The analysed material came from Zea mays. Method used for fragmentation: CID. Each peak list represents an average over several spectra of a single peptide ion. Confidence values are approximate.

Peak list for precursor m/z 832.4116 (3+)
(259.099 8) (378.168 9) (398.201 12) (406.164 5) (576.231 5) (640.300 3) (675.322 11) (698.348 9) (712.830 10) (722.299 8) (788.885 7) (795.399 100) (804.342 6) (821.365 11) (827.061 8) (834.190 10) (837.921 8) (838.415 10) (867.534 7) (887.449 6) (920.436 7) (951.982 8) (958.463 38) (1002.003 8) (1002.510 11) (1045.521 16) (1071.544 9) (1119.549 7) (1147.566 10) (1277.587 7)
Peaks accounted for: {"698.348": "y6", "795.399": "y7", "398.201": "y7^2", "958.463": "y8", "1071.544": "y9", "837.921": "y14^2", "887.449": "y15^2", "1002.003": "y17^2", "1045.521": "y18^2", "1147.566": "y20^2", "259.099": "b3", "406.164": "b4", "722.299": "b7", "821.365": "b8", "920.436": "b9", "1277.587": "b12", "576.231": "b6-H2O", "804.342": "b8-NH3", "378.168": "a4", "838.415": "y14^2 iso1", "1002.510": "y17^2 iso1"}
Interpretation: NSGFSTQVVELDFLYPSEGIHR
Match probability: 99%
Competing matches: none
Formula: C112H167N29O36 | Theoretical neutral mass: 2494.2129 Da | Explained intensity: 81% | Cleavages seen: 12 of 21 | Order not shown by the fragments: N1-S2, T6-Q7, E10-D12, S17-R22